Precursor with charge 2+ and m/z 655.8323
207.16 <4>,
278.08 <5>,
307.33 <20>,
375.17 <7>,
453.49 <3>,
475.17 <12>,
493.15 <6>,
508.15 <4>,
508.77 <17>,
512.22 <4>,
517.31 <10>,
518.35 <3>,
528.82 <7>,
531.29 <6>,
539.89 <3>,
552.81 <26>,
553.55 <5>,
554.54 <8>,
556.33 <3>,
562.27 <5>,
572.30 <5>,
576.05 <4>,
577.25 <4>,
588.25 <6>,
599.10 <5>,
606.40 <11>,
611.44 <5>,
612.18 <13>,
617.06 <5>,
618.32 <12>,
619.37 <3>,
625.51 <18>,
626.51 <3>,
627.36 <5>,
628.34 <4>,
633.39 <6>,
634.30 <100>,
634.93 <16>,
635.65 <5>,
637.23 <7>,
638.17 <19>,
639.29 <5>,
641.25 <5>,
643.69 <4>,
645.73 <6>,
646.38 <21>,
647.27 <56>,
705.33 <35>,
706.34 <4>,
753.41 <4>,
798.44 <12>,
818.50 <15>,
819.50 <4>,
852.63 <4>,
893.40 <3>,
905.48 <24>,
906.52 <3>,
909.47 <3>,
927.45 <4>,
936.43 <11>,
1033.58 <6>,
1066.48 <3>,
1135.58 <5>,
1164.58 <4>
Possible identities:
* [+43.0058]-YAQSLSSRPMK [0.90]
PTMs: carbamylation on the N-terminus | Elemental formula: C55H91N17O18S | Monoisotopic mass: 1309.6449 Da | Intensity explained: 40% | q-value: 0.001 | Order not shown by the fragments: A2-Q3, P9-M10
Fragment matches:
207.16 <4> b1,
278.08 <5> ?,
307.33 <20> ?,
375.17 <7> y3,
453.49 <3> ?,
475.17 <12> b4-H2O,
493.15 <6> b4,
508.15 <4> ?,
508.77 <17> ?,
512.22 <4> ?,
517.31 <10> y9++ or b9++,
518.35 <3> ?,
528.82 <7> ?,
531.29 <6> y4,
539.89 <3> ?,
552.81 <26> y10++,
553.55 <5> ?,
554.54 <8> ?,
556.33 <3> ?,
562.27 <5> ?,
572.30 <5> ?,
576.05 <4> ?,
577.25 <4> ?,
588.25 <6> b5-H2O,
599.10 <5> ?,
606.40 <11> b5,
611.44 <5> ?,
612.18 <13> ?,
617.06 <5> ?,
618.32 <12> y5,
619.37 <3> y5 M+1,
625.51 <18> ?,
626.51 <3> ?,
627.36 <5> ?,
628.34 <4> ?,
633.39 <6> ?,
634.30 <100> ?,
634.93 <16> ?,
635.65 <5> ?,
637.23 <7> ?,
638.17 <19> ?,
639.29 <5> ?,
641.25 <5> ?,
643.69 <4> ?,
645.73 <6> ?,
646.38 <21> ?,
647.27 <56> precursor-H2O++,
705.33 <35> y6,
706.34 <4> y6 M+1,
753.41 <4> ?,
798.44 <12> ?,
818.50 <15> y7,
819.50 <4> y7 M+1,
852.63 <4> ?,
893.40 <3> ?,
905.48 <24> y8,
906.52 <3> y8 M+1,
909.47 <3> ?,
927.45 <4> ?,
936.43 <11> b8,
1033.58 <6> ?,
1066.48 <3> ?,
1135.58 <5> ?,
1164.58 <4> b10

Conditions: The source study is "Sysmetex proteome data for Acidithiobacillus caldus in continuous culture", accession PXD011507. Sampled organism(s): Acidithiobacillus caldus. Sample conditions: strain: DSM 8584; genome: GCF_000175575.2; setting: axenic continuous culture, 38 °C; medium: Mackintosh basal salt medium with 5 mM potassium tetrathionate, pH 2.0. Protease used: trypsin. Spectra were acquired by CID fragmentation; the instrument was LTQ Orbitrap Elite. Fragment m/z values are accurate only to about 0.5.